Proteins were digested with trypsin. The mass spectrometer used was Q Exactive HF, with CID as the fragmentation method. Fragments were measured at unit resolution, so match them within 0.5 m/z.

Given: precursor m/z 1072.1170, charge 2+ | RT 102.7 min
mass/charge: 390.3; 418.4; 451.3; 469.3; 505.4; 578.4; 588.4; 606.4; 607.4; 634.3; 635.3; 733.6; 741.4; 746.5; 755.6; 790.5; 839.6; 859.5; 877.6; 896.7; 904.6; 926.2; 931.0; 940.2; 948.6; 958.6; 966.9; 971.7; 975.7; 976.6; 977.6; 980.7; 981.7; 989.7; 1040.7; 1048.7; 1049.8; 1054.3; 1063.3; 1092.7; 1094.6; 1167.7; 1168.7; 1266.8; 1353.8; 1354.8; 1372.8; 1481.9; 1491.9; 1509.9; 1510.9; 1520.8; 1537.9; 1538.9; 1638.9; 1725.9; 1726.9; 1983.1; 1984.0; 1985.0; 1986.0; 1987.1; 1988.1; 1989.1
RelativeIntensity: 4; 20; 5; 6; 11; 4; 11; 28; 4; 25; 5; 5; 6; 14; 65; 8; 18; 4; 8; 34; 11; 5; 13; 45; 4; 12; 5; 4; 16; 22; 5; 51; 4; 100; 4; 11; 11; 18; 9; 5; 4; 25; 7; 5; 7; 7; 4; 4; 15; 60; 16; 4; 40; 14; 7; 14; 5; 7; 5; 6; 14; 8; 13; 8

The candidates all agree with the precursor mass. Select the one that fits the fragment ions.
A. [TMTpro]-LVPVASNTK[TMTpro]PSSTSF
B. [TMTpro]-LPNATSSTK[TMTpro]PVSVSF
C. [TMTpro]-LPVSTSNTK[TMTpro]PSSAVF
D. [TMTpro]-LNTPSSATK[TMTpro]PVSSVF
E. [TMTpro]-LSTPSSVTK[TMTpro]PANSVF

Candidate E. Matched fragment ions of the b and y series: 3 for A, 7 for B, 6 for C, 11 for D and 19 for E.

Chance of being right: 99%
Ions assigned:
390.3	a1
418.4	b1
505.4	b2
578.4	a3
588.4	b3-H2O
606.4	b3
607.4	b3 isotope
634.3	y6
635.3	y6 isotope
746.5	b9-H2O++
755.6	b9++
790.5	b5
839.6	b11++
859.5	b6-H2O
877.6	b6
896.7	b12++
931.0	b13-H2O++
940.2	b13++
948.6	a7
958.6	b7-H2O
976.6	b7
977.6	b7 isotope
980.7	b14-H2O++
989.7	b14++
1063.3	parent-H2O++
1167.7	y8
1168.7	y8 isotope
1266.8	y9
1353.8	y10
1354.8	y10 isotope
1481.9	a9
1491.9	b9-H2O
1509.9	b9
1510.9	b9 isotope
1520.8	y12-NH3
1537.9	y12
1538.9	y12 isotope
1638.9	y13
1725.9	y14
1726.9	y14 isotope